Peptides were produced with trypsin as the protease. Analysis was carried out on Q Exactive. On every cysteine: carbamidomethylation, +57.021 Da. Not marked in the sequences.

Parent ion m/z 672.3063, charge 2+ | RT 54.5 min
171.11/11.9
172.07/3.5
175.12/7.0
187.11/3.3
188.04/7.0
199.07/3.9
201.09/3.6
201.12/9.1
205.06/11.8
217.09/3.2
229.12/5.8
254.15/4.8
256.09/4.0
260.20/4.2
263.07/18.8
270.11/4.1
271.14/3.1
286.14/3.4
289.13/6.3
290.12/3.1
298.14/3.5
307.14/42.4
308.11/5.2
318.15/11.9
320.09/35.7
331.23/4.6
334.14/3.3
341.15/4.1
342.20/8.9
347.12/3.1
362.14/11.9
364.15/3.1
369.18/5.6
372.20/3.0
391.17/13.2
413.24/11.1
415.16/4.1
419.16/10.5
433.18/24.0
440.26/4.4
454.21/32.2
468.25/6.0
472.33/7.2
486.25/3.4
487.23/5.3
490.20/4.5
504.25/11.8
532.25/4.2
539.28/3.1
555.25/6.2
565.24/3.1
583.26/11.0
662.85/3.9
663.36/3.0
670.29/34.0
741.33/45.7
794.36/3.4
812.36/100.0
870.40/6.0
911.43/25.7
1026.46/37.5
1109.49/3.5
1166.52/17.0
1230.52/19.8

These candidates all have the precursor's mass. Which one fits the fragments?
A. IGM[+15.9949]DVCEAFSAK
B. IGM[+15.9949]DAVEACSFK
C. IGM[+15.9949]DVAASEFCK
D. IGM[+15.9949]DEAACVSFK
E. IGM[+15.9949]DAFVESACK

Answer: C
The counts of b and y ions that match are 8 for A, 7 for B, 13 for C, 6 for D and 7 for E.

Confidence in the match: firm, 99%
Assigned peaks: 171.11 [b2], 205.06 [internal GM[+15.9949]], 254.15 [b3-CH4SO], 263.07 [internal M[+15.9949]D], 286.14 [internal DVA], 289.13 [y2-H2O], 290.12 [y2-NH3], 307.14 [y2], 318.15 [b3], 320.09 [internal GM[+15.9949]D], 362.14 [internal M[+15.9949]DV], 364.15 [internal SEF], 369.18 [b4-CH4SO], 415.16 [b4-H2O], 419.16 [internal GM[+15.9949]DV], 433.18 [b4], 454.21 [y3], 468.25 [b5-CH4SO], 532.25 [b5], 539.28 [b6-CH4SO], 565.24 [y4-H2O], 583.26 [y4], 670.29 [y5], 741.33 [y6], 794.36 [y7-H2O], 812.36 [y7], 911.43 [y8], 1026.46 [y9], 1109.49 [y10-CH4SO], 1166.52 [y11-CH4SO], 1230.52 [y11]